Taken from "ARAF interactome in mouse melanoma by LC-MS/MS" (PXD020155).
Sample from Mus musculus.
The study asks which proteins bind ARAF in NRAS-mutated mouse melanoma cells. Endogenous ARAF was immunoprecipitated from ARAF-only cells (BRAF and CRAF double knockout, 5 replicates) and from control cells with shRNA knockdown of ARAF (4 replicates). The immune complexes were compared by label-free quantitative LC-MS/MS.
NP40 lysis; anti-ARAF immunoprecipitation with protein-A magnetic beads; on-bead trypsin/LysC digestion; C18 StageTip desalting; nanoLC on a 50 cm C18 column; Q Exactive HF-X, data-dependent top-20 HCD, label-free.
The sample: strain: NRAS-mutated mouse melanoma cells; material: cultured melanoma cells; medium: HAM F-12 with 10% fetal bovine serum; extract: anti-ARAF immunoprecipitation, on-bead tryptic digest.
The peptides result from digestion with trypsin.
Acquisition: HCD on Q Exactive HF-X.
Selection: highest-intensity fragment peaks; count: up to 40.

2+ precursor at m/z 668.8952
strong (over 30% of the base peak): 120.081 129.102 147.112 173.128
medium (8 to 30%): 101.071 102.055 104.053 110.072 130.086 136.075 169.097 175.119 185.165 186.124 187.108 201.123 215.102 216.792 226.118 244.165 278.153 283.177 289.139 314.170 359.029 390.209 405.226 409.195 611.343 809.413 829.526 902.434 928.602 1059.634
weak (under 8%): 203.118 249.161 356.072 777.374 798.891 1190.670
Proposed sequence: VIVRFLTVMMK
Confidence in the match: 90%
PTMs: none; Calculated monoisotopic mass: 1335.7771 Da; Backbone bonds with an ion: 4 of 10; Taxon: Mus musculus; Precursor neutral mass: 1335.776 Da; Residues the ladder does not order: V1-T7
Assigned peaks: {"y1-H2O": 129.10, "imm. F": 120.08, "y1": 147.11, "b9": 1059.63, "y1-NH3": 130.09, "y2": 278.15, "b8": 928.60, "imm. M": 104.05, "y3": 409.20, "a2": 185.17, "b7": 829.53, "b10": 1190.67}